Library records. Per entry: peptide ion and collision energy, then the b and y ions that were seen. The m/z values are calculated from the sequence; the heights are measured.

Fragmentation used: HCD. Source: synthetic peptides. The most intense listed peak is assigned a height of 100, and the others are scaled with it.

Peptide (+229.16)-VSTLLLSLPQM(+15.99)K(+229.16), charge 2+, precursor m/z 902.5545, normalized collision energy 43
329.239 | 72 [b1+]
376.276 | 47 [y1+]
416.271 | 47 [b2+]
517.318 | 84 [b3+]
523.311 | 4 [y2+]
630.402 | 100 [b4+]
651.370 | 1 [y3+]
743.486 | 91 [b5+]
748.422 | 16 [y4+]
856.570 | 43 [b6+]
943.603 | 37 [b7+]
948.539 | 3 [y6+]
1056.687 | 4 [b8+]

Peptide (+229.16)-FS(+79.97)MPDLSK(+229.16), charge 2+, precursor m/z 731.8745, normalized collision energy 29
376.276 | 59 [y1+]
377.239 | 37 [b1+]
463.308 | 19 [y2+]
544.237 | 30 [b2+]
576.392 | 59 [y3+]
675.277 | 17 [b3+]
788.472 | 100 [y5+]
887.357 | 18 [b5+]
919.512 | 54 [y6+]
1086.510 | 6 [y7+]

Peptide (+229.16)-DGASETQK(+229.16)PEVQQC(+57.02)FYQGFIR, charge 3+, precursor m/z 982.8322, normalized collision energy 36
175.119 | 59 [y1+]
288.203 | 6 [y2+]
345.197 | 53 [b1+]
402.219 | 18 [b2+]
473.256 | 24 [b3+]
492.293 | 24 [y4+]
560.288 | 18 [b4+]
620.352 | 18 [y5+]
638.351 | 100 [b8++]
689.330 | 41 [b5+]
751.399 | 53 [b10++]
783.415 | 18 [y6+]
790.378 | 24 [b6+]
800.933 | 24 [b11++]
864.962 | 24 [b12++]
918.437 | 29 [b7+]
928.991 | 12 [b13++]
930.483 | 24 [y7+]
1009.007 | 12 [b14++]
1015.030 | 6 [y14++]
1082.541 | 6 [b15++]
1090.514 | 24 [y8+]
1129.583 | 6 [y16++]
1218.572 | 18 [y9+]
1275.694 | 12 [b8+]
1346.631 | 24 [y10+]
1386.689 | 12 [b20++]
1445.699 | 18 [y11+]
1671.795 | 41 [y13+]

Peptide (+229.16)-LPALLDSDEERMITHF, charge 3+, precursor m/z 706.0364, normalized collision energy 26
166.086 | 7 [y1+]
303.145 | 49 [y2+]
343.254 | 26 [b1+]
402.713 | 8 [y6++]
404.193 | 31 [y3+]
467.234 | 9 [y7++]
511.344 | 5 [b3+]
517.277 | 3 [y4+]
531.755 | 17 [y8++]
624.428 | 18 [b4+]
632.785 | 45 [y10++]
690.298 | 4 [y11++]
734.896 | 9 [b11++]
737.512 | 6 [b5+]
800.416 | 10 [b12++]
852.539 | 20 [b6+]
856.958 | 49 [b13++]
887.427 | 23 [y15++]
907.482 | 100 [b14++]
933.461 | 2 [y7+]
976.011 | 9 [b15++]
1054.598 | 6 [b8+]
1062.504 | 2 [y8+]
1379.590 | 3 [y11+]

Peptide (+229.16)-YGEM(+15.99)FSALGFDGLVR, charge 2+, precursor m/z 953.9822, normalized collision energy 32
175.119 | 24 [y1+]
274.187 | 2 [y2+]
387.271 | 2 [y3+]
393.234 | 21 [b1+]
444.293 | 100 [y4+]
450.255 | 5 [b2+]
559.320 | 3 [y5+]
579.298 | 19 [b3+]
706.388 | 2 [y6+]
726.333 | 5 [b4+]
763.410 | 8 [y7+]
873.401 | 3 [b5+]
876.494 | 6 [y8+]
947.531 | 7 [y9+]
960.433 | 3 [b6+]
1031.471 | 5 [b7+]
1034.563 | 6 [y10+]
1144.555 | 4 [b8+]
1181.631 | 4 [y11+]
1201.576 | 2 [b9+]
1328.667 | 2 [y12+]
1463.671 | 6 [b11+]
1514.731 | 2 [y14+]

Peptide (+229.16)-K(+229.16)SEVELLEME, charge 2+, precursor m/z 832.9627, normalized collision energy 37
148.060 | 7 [y1+]
279.101 | 7 [y2+]
516.310 | 100 [b5++]
572.853 | 61 [b6++]
587.428 | 4 [b1+]
629.395 | 22 [b7++]
693.916 | 15 [b8++]
803.503 | 5 [b3+]
902.571 | 3 [b4+]
1031.614 | 11 [b5+]
1144.698 | 6 [b6+]
1257.782 | 2 [b7+]
1386.824 | 1 [b8+]

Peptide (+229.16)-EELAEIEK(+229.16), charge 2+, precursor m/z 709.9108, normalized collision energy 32
359.213 | 57 [b1+]
376.276 | 85 [y1+]
488.255 | 100 [b2+]
505.318 | 54 [y2+]
601.339 | 72 [b3+]
618.402 | 67 [y3+]
672.377 | 60 [b4+]
747.445 | 49 [y4+]
801.419 | 92 [b5+]
818.482 | 67 [y5+]
914.503 | 48 [b6+]
931.566 | 47 [y6+]
1043.546 | 50 [b7+]
1060.609 | 42 [y7+]

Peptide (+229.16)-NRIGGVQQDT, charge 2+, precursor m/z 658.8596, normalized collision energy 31
120.066 | 2 [y1+]
235.092 | 3 [y2+]
344.213 | 2 [b1+]
363.151 | 4 [y3+]
364.224 | 1 [b5++]
413.758 | 2 [b6++]
477.788 | 9 [b7++]
500.314 | 3 [b2+]
541.817 | 17 [b8++]
599.331 | 100 [b9++]
727.441 | 1 [b5+]
826.510 | 4 [b6+]
954.568 | 6 [b7+]
1082.627 | 1 [b8+]

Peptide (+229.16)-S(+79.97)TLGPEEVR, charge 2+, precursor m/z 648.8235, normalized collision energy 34
175.119 | 41 [y1+]
274.187 | 100 [y2+]
397.169 | 19 [b1+]
403.230 | 17 [y3+]
498.216 | 2 [b2+]
611.300 | 16 [b3+]
629.325 | 14 [y5+]
668.322 | 16 [b4+]
686.347 | 32 [y6+]
799.431 | 13 [y7+]
894.417 | 6 [b6+]
900.479 | 19 [y8+]
1122.528 | 2 [b8+]

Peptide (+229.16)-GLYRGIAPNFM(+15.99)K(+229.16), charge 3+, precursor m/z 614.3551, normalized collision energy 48
287.192 | 59 [b1+]
360.224 | 41 [b4++]
376.276 | 90 [y1+]
388.734 | 29 [b5++]
400.276 | 100 [b2+]
445.276 | 17 [b6++]
480.795 | 17 [b7++]
523.311 | 4 [y2+]
529.321 | 10 [b8++]
563.339 | 51 [b3+]
586.343 | 26 [b9++]
659.877 | 3 [b10++]
670.380 | 2 [y3+]
719.440 | 9 [b4+]
776.462 | 9 [b5+]
889.546 | 8 [b6+]
960.583 | 5 [b7+]
1171.678 | 7 [b9+]
1318.747 | 2 [b10+]
1465.782 | 4 [b11+]

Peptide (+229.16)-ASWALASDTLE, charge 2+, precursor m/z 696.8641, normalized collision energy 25
148.060 | 12 [y1+]
261.145 | 51 [y2+]
301.207 | 2 [b1+]
362.192 | 8 [y3+]
388.239 | 2 [b2+]
477.219 | 2 [y4+]
564.251 | 9 [y5+]
574.319 | 7 [b3+]
635.288 | 3 [y6+]
645.356 | 42 [b4+]
758.440 | 82 [b5+]
829.477 | 100 [b6+]
916.509 | 18 [b7+]
1031.536 | 24 [b8+]
1132.584 | 42 [b9+]
1245.668 | 3 [b10+]

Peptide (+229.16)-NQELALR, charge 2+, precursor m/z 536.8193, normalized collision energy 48
175.119 | 100 [y1+]
288.203 | 9 [y2+]
344.213 | 33 [b1+]
359.240 | 9 [y3+]
472.272 | 40 [b2+]
472.324 | 12 [y4+]
601.314 | 92 [b3+]
714.398 | 31 [b4+]
729.425 | 5 [y6+]
785.435 | 12 [b5+]

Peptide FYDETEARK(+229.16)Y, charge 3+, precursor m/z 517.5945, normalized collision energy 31
311.139 | 1 [b2+]
383.742 | 6 [y4++]
448.264 | 2 [y5++]
498.787 | 8 [y6++]
563.309 | 17 [y7++]
620.822 | 100 [y8++]
685.351 | 1 [b9++]
702.354 | 48 [y9++]

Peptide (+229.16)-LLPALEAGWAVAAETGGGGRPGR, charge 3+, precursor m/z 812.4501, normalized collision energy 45
175.119 | 17 [y1+]
232.140 | 1 [y2+]
329.193 | 30 [y3+]
343.254 | 100 [b1+]
357.194 | 5 [y8++]
407.718 | 9 [y9++]
456.338 | 98 [b2+]
472.239 | 2 [y10++]
507.757 | 3 [y11++]
543.276 | 6 [y12++]
553.391 | 6 [b3+]
592.810 | 3 [y13++]
599.337 | 1 [y6+]
624.428 | 86 [b4+]
628.329 | 4 [y14++]
656.359 | 3 [y7+]
713.380 | 5 [y8+]
721.368 | 2 [y15++]
737.512 | 53 [b5+]
785.398 | 3 [y17++]
814.428 | 10 [y9+]
866.555 | 40 [b6+]
906.461 | 2 [y19++]
937.592 | 22 [b7+]
941.980 | 2 [y20++]
943.470 | 5 [y10+]
990.506 | 6 [y21++]
994.613 | 73 [b8+]
1014.508 | 7 [y11+]
1047.048 | 2 [y22++]
1085.545 | 9 [y12+]
1180.693 | 4 [b9+]
1184.613 | 4 [y13+]
1251.730 | 3 [b10+]
1255.650 | 4 [y14+]
1498.751 | 2 [y16+]